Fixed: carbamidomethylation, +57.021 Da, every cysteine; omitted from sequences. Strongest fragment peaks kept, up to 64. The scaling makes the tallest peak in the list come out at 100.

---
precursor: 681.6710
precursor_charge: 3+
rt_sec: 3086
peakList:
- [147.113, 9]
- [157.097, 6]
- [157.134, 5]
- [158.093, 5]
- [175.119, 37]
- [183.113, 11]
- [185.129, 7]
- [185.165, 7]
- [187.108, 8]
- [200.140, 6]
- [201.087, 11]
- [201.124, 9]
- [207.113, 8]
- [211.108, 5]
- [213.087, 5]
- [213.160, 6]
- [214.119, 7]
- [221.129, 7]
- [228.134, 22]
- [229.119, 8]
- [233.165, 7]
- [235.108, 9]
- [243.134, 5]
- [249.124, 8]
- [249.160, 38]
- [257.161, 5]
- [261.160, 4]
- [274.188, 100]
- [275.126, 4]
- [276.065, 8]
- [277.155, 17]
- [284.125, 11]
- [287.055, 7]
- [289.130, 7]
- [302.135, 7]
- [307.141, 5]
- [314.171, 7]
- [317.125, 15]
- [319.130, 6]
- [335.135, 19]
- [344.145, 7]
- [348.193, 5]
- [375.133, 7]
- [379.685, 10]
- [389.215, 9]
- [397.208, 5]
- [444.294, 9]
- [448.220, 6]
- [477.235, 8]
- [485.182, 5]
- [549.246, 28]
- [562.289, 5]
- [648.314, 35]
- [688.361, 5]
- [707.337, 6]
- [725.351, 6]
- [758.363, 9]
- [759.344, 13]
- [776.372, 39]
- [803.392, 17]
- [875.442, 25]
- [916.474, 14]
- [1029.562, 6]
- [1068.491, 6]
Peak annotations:
ion	m/z
int. IA-CO	157.134
y1-NH3	158.093
y1	175.119
int. IA	185.129
int. VQ-CO	200.140
int. AE	201.087
int. LD-CO	201.124
int. TF-CO	221.129
int. VQ	228.134
int. LD	229.119
int. FL-CO	233.165
int. TF	249.124
a2	249.160
y2-NH3	257.161
int. FL	261.160
y2	274.188
y4++	275.126
int. CD	276.065
b2	277.155
int. AET-H2O	284.125
int. AET	302.135
int. IAE	314.171
int. LDD	344.145
b3	348.193
int. VCD	375.133
y6-H2O++	379.685
y3	389.215
b4	477.235
y4	549.246
y5	648.314
b6-H2O	707.337
b6	725.351
y6-H2O	758.363
y6-NH3	759.344
y6	776.372
y7	875.442
b9	1068.491
Proposed sequence: YIAETFLDDVVQVCDVR picked at isotope +1, probability 90%
PTMs: only the fixed ones; Theoretical neutral mass: 2040.9826 Da; Explained intensity: 72%; Cleavages seen: 12 of 16; Order not shown by the fragments: Y1-I2, T5-F6, L7-D9

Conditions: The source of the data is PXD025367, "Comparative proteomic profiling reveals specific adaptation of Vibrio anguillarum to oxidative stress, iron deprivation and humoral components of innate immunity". The sample is from Vibrio anguillarum. Cultures in LB with 2% salt (LBs20) at 25°C harvested at several OD600 values or grown in M9va with salmon serum; pellet and secretome separated, bead homogenization, TCA precipitation, trypsin digestion, nanoLC-MS/MS on Ultimate 3000 with Q Exactive. Proteolytic enzyme: trypsin. Instrument: Q Exactive, HCD.